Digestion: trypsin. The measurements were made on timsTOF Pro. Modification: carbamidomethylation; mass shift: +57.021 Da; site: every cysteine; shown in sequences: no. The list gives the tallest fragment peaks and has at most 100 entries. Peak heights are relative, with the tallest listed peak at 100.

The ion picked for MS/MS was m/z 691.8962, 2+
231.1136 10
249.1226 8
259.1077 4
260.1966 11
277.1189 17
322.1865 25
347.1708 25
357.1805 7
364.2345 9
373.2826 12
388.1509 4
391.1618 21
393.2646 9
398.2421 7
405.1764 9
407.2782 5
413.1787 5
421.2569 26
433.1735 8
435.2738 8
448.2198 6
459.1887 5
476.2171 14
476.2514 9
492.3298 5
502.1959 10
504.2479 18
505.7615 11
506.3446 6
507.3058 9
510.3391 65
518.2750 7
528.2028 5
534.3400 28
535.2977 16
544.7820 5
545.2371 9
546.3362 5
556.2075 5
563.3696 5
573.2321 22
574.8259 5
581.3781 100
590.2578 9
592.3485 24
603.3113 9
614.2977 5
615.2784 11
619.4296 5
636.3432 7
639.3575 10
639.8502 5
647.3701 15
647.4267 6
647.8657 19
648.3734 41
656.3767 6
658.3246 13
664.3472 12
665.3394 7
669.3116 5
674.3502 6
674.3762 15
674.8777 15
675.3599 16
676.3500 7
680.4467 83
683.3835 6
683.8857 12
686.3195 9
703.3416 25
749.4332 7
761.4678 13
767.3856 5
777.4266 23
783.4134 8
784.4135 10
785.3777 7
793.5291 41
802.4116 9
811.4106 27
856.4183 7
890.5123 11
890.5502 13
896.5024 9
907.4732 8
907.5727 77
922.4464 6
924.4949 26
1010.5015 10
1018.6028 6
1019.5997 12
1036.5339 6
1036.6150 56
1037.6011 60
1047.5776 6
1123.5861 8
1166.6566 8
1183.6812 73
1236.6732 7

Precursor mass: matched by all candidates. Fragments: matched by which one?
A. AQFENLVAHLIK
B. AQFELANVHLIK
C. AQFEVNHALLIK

A, i.e. AQFENLVAHLIK.

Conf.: confident
Peak assignments: 249.1226 = internal FE-CO; 259.1077 = internal FE-H2O; 260.1966 = y2; 277.1189 = internal FE; 322.1865 = internal AHL; 347.1708 = b3; 364.2345 = internal HLI; 373.2826 = y3; 391.1618 = internal FEN; 398.2421 = internal NLVA; 405.1764 = internal QFE; 421.2569 = internal LVAH; 435.2738 = internal AHLI; 448.2198 = a4; 459.1887 = b4-NH3; 476.2171 = b4; 492.3298 = y4-H2O; 504.2479 = internal FENL; 505.7615 = b9^2; 510.3391 = y4; 573.2321 = b5-NH3; 581.3781 = y5; 590.2578 = b5; 592.3485 = y10^2; 647.3701 = y11-H2O^2; 647.8657 = y11-NH3^2; 656.3767 = y11^2; 680.4467 = y6; 683.3835 = precursor-NH3^2; 686.3195 = b6-NH3; 703.3416 = b6; 785.3777 = b7-NH3; 793.5291 = y7; 802.4116 = b7; 856.4183 = b8-NH3; 890.5502 = y8-NH3; 907.5727 = y8; 1010.5015 = b9; 1018.6028 = y9-H2O; 1019.5997 = y9-NH3; 1036.6150 = y9; 1123.5861 = b10; 1166.6566 = y10-NH3; 1183.6812 = y10; 1236.6732 = b11